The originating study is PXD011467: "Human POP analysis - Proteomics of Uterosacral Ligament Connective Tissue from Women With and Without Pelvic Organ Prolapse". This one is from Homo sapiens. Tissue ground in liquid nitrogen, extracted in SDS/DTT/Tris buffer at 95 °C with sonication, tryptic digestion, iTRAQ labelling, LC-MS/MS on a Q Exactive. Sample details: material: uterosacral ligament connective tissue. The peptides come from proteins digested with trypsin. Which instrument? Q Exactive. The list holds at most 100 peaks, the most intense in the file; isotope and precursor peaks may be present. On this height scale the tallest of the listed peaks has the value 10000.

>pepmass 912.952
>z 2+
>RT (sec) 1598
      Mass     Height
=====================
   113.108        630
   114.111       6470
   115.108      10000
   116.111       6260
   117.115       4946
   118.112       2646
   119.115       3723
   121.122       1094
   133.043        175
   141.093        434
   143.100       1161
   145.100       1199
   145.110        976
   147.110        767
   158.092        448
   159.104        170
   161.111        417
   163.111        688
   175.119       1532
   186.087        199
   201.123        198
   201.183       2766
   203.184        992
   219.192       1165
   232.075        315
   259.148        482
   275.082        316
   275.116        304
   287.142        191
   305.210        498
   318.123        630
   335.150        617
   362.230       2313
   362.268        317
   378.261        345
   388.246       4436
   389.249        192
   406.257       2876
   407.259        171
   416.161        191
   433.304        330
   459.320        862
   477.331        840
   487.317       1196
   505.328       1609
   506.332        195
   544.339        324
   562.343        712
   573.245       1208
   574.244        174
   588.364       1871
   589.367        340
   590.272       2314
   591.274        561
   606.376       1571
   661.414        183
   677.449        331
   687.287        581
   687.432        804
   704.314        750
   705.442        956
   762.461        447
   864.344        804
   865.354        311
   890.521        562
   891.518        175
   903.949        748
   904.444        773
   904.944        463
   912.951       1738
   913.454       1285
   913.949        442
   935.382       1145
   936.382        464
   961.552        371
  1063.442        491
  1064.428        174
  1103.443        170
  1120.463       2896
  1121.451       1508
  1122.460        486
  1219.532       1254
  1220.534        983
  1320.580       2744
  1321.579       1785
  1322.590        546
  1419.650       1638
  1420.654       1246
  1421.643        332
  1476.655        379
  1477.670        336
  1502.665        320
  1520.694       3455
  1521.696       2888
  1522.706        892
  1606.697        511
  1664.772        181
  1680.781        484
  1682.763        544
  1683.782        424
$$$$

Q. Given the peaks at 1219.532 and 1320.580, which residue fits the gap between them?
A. The gap amounts to 101.048; the matching residue is threonine (T) at residue mass 101.048.

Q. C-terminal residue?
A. The residue is arginine (R).

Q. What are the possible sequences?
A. (itraq8)-TVTVGQAC(cam)NPSAC(cam)R
ID confidence: secure, 99%

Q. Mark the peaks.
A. [(175.119, "y1"), (335.150, "y2"), (590.272, "y5"), (704.314, "y6"), (864.344, "y7"), (935.382, "y8"), (1063.442, "y9"), (1120.463, "y10"), (1219.532, "y11"), (1320.580, "y12"), (1419.650, "y13"), (406.257, "b1"), (505.328, "b2"), (606.376, "b3"), (705.442, "b4"), (762.461, "b5"), (890.521, "b6"), (158.092, "y1-NH3"), (318.123, "y2-NH3"), (573.245, "y5-NH3"), (687.287, "y6-NH3"), (1103.443, "y10-NH3"), (487.317, "b2-H2O"), (588.364, "b3-H2O"), (687.432, "b4-H2O"), (378.261, "a1"), (477.331, "a2"), (677.449, "a4"), (903.949, "precursor-H2O^2"), (912.951, "precursor^2"), (186.087, "internal GQ"), (201.123, "internal VT"), (232.075, "internal AC(cam)"), (275.082, "internal C(cam)N"), (416.161, "internal PSAC(cam)"), (133.043, "imm(C(cam))"), (113.108, "reporter ion"), (114.111, "reporter ion"), (115.108, "reporter ion"), (116.111, "reporter ion"), (117.115, "reporter ion"), (118.112, "reporter ion"), (119.115, "reporter ion"), (121.122, "reporter ion"), (407.259, "b1 13C"), (506.332, "b2 13C"), (574.244, "y5-NH3 13C"), (589.367, "b3-H2O 13C"), (591.274, "y5 13C"), (865.354, "y7 13C"), (891.518, "b6 13C"), (904.444, "precursor-H2O^2 13C"), (904.944, "precursor-H2O^2 13C2"), (913.454, "precursor^2 13C"), (913.949, "precursor^2 13C2"), (936.382, "y8 13C"), (1220.534, "y11 13C"), (1321.579, "y12 13C"), (1322.590, "y12 13C2"), (1420.654, "y13 13C")]

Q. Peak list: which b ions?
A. b1, b2, b3, b4, b5 and b6.

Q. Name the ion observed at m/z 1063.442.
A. Assignment for m/z 1063.442: y9, i.e. the last 9 residues (QACNPSACR), charge 1+.

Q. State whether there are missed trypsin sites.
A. Missed cleavages: none.

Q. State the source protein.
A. Filamin-A (FLNA, P21333), residues 471 to 484.